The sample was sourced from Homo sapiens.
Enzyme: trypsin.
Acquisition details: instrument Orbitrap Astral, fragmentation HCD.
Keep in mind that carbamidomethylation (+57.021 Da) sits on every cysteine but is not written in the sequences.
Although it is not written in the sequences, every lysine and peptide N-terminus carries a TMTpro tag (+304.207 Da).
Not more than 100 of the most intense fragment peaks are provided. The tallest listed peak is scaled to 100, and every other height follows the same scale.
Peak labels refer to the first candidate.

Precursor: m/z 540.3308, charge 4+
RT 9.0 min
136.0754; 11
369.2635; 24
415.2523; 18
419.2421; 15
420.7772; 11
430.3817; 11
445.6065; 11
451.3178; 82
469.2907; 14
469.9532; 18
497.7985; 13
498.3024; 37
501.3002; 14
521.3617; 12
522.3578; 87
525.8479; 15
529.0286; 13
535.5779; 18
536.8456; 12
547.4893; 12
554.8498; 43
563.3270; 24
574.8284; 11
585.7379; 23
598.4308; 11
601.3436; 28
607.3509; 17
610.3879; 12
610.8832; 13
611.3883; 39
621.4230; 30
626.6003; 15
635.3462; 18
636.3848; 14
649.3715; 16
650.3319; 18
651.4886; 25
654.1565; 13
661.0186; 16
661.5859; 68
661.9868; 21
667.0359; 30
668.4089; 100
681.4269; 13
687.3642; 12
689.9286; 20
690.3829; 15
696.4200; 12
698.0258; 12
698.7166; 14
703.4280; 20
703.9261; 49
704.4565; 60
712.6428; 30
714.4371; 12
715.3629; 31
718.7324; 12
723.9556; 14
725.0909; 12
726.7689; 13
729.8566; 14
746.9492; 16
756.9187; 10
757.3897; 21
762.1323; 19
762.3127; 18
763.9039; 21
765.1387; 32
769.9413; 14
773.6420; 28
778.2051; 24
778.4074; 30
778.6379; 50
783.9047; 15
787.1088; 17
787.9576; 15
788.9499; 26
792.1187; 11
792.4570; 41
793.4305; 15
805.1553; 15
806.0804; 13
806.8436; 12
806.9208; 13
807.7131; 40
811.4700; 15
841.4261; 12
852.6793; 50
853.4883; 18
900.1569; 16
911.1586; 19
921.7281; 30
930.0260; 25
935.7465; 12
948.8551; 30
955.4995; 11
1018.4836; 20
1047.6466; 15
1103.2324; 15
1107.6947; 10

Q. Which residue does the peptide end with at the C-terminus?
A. Lysine (K).

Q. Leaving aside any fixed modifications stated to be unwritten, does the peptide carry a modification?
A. The answer is no.

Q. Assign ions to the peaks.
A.
668.4089 → b6^2+
522.3578 → y2
451.3178 → y1
703.9261 → b7^2+
554.8498 → b4^2+
611.3883 → b5^2+
498.3024 → b3^2+
621.4230 → y3
369.2635 → b1^2+

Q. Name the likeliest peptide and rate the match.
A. KEELLNAMVAK
Est. probability: 0.99

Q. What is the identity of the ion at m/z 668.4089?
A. m/z 668.4089 represents b6^2+, namely the first 6 residues (KEELLN), charge 2+.

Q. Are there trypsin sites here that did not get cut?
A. Yes, 1; the enzyme did not cut after K1.

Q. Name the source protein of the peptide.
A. Coronin-7 (CORO7, P57737), residues 893 to 903.